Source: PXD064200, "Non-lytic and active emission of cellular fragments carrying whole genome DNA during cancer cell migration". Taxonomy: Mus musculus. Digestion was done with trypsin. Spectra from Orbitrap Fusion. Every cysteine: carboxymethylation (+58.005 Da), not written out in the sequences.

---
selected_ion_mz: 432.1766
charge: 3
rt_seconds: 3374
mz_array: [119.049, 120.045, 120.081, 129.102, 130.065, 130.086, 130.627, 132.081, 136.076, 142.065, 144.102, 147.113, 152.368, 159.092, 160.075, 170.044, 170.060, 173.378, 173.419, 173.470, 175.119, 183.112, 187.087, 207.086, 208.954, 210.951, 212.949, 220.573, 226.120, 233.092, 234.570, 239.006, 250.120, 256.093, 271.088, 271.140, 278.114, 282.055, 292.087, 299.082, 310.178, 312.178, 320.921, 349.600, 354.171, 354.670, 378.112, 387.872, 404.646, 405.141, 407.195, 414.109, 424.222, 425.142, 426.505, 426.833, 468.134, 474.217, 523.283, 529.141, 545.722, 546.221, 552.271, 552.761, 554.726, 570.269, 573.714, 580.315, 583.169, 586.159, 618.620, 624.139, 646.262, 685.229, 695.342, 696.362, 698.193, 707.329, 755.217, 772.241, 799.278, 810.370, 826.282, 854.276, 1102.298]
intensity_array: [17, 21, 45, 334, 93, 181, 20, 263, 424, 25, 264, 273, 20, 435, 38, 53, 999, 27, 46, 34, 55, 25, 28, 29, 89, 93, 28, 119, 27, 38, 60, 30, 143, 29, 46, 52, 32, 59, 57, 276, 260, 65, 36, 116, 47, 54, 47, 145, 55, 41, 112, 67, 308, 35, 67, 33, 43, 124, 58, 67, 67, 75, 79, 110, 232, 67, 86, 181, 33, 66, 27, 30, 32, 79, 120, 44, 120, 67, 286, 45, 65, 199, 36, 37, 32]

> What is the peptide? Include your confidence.
WCHDN[+0.9840]GVNYK [secure]

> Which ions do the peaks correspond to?
147.113: y1 +K, 310.178: y2 +Y, 424.222: y3 +N, 580.315: y5 +GV, 695.342: y6 +N[+0.9840], 810.370: y7 +D, 474.217: y8 2+ +H, 554.726: y9 2+ +C, 772.241: b6, 129.102: y1-H2O, 130.086: y1-NH3, 407.195: y3-NH3, 545.722: y9-H2O 2+, 698.193: b5-NH3, 349.600: b5-NH3 2+, 755.217: b6-NH3, 378.112: b6-NH3 2+, 854.276: b7-NH3, 426.505: prec-NH3 3+, 250.120: internal-NY-CO, 271.088: internal-CH-CO, 271.140: internal-GVN, 278.114: internal-NY, 299.082: internal-CH, 414.109: internal-CHD, 425.142: internal-HDN[+0.9840]G, 529.141: internal-CHDN[+0.9840], 136.076: Imm-Y, 159.092: Imm-W, 546.221: y9-H2O 2+ isotope